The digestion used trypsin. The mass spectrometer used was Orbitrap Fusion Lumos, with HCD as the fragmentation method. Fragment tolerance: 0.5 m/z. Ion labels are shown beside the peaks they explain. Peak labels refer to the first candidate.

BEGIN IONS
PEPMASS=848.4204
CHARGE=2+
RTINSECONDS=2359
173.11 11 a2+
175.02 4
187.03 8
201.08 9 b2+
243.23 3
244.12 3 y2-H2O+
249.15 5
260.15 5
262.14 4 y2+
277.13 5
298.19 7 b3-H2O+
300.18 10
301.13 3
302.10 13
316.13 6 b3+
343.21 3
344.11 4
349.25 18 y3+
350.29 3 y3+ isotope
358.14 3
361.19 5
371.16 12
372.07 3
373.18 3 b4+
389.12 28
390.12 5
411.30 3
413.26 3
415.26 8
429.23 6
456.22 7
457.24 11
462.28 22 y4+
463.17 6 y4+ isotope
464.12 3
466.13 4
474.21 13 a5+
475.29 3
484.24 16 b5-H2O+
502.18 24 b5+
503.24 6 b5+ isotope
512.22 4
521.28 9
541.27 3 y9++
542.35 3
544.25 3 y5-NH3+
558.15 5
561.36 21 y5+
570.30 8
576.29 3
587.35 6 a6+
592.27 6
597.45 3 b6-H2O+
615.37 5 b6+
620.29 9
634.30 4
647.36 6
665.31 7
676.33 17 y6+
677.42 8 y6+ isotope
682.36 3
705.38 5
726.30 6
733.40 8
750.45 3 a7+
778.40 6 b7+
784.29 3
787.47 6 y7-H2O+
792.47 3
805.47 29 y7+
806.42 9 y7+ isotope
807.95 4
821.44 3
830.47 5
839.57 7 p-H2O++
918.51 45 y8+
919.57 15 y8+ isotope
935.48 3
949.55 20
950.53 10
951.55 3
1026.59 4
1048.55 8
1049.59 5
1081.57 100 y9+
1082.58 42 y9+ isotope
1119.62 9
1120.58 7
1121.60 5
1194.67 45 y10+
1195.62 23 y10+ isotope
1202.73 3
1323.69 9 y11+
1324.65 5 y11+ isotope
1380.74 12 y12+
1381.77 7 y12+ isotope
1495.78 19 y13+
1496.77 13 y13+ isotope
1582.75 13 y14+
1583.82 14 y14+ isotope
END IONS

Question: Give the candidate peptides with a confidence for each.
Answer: ISDGEIYIEDVLSDK
ID confidence: 99%

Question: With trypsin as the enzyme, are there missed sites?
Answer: There are none.